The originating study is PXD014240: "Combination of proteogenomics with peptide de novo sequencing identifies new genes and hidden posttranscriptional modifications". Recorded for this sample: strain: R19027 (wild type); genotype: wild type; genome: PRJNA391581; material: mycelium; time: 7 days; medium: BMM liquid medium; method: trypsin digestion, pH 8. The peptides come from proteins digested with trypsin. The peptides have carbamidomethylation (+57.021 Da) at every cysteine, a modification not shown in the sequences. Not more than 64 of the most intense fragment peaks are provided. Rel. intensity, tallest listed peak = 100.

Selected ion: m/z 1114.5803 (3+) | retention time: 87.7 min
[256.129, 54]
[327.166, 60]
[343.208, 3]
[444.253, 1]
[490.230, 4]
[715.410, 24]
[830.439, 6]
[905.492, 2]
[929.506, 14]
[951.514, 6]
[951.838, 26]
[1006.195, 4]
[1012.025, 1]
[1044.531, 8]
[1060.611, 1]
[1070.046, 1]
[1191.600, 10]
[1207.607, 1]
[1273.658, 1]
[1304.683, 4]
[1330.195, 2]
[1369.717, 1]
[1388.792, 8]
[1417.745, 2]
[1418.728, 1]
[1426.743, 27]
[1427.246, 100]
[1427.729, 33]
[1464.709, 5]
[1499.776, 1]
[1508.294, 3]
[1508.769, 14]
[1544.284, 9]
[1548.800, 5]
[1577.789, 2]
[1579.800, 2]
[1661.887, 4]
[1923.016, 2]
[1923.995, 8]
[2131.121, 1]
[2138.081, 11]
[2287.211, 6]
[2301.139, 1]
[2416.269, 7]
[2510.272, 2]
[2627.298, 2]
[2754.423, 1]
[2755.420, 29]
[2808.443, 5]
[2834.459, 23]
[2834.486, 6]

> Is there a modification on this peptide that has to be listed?
Yes, the following: acetylation on the N-terminus.

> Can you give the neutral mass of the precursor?
Using (m/z − 1.00728) × 3, the mass is 3340.719 Da.

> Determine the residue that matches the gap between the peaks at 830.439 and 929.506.
The spacing of 99.067 matches valine (V), whose residue mass is 99.068.

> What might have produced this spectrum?
[Acetyl]-AAAAYPPLEERPLKNTICLFDVDGTLTPAR (99%)

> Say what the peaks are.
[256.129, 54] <b3>
[327.166, 60] <b4>
[343.208, 3] <y3>
[444.253, 1] <y4>
[490.230, 4] <b5>
[715.410, 24] <y7>
[830.439, 6] <y8>
[905.492, 2] <?>
[929.506, 14] <y9>
[951.514, 6] <?>
[951.838, 26] <?>
[1006.195, 4] <?>
[1012.025, 1] <?>
[1044.531, 8] <y10>
[1060.611, 1] <?>
[1070.046, 1] <?>
[1191.600, 10] <y11>
[1207.607, 1] <?>
[1273.658, 1] <?>
[1304.683, 4] <y12>
[1330.195, 2] <?>
[1369.717, 1] <y24-NH3^2+>
[1388.792, 8] <?>
[1417.745, 2] <y25-H2O^2+>
[1418.728, 1] <?>
[1426.743, 27] <y25^2+>
[1427.246, 100] <?>
[1427.729, 33] <?>
[1464.709, 5] <y13>
[1499.776, 1] <y26-NH3^2+>
[1508.294, 3] <y26^2+>
[1508.769, 14] <?>
[1544.284, 9] <?>
[1548.800, 5] <b28^2+>
[1577.789, 2] <y14>
[1579.800, 2] <?>
[1661.887, 4] <?>
[1923.016, 2] <?>
[1923.995, 8] <?>
[2131.121, 1] <y19>
[2138.081, 11] <?>
[2287.211, 6] <y20>
[2301.139, 1] <?>
[2416.269, 7] <y21>
[2510.272, 2] <?>
[2627.298, 2] <b23>
[2754.423, 1] <?>
[2755.420, 29] <y24>
[2808.443, 5] <?>
[2834.459, 23] <?>
[2834.486, 6] <y25-H2O>

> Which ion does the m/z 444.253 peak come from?
The ion observed at m/z 444.253 is y4. It represents the last 4 residues (TPAR), charge 1+.